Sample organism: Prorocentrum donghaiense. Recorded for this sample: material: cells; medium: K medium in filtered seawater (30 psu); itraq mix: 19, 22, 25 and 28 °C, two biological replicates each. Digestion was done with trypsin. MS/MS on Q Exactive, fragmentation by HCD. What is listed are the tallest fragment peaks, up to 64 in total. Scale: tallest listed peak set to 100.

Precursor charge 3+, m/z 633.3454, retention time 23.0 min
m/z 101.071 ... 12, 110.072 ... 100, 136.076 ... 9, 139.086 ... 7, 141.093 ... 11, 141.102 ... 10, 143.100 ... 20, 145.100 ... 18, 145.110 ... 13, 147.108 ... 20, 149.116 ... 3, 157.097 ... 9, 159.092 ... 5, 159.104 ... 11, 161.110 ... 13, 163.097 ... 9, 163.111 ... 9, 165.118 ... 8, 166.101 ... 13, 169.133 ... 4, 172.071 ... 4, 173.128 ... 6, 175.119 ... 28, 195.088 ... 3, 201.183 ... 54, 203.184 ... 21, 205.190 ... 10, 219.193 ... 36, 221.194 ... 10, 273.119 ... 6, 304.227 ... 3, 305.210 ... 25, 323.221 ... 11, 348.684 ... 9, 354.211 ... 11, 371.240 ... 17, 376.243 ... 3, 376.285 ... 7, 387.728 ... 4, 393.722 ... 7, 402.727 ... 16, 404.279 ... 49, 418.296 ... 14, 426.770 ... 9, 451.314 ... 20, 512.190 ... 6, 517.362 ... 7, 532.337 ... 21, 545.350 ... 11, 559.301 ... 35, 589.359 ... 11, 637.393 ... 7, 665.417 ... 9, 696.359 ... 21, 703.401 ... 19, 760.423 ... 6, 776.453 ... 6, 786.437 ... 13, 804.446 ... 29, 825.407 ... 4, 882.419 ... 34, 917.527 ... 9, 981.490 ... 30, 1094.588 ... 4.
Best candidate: (itraq8)-VQGNTIVGEHGMPVR
Confidence in the match: 99%
Modifications: an iTRAQ 8-plex tag on the N-terminus
Molecular formula: C74[13C]7H136N25[15N]O24S
Intensity explained: 53%
Backbone bonds with an ion: 12 of 14
Precursor neutral mass: 1897.014 Da
Stretches of unproven order: G11-M12, P13-V14
Labelled peaks: 110.07 imm H | 404.28 b1 | 559.30 y5 | 882.42 y8 | 981.49 y9 | 804.45 b5 | 175.12 y1 | 305.21 intact tag | 696.36 y6 | 532.34 b2 | 703.40 b4 | 371.24 y3 | 786.44 b5-H2O | 101.07 imm Q | 589.36 b3 | 354.21 y3-NH3 | 917.53 b6 | 348.68 y6^2 | 157.10 internal-VG | 376.29 a1 | 273.12 internal-GNT | 776.45 a5 | 1094.59 y10 | 172.07 internal-GN | 825.41 y7 | 195.09 internal-HG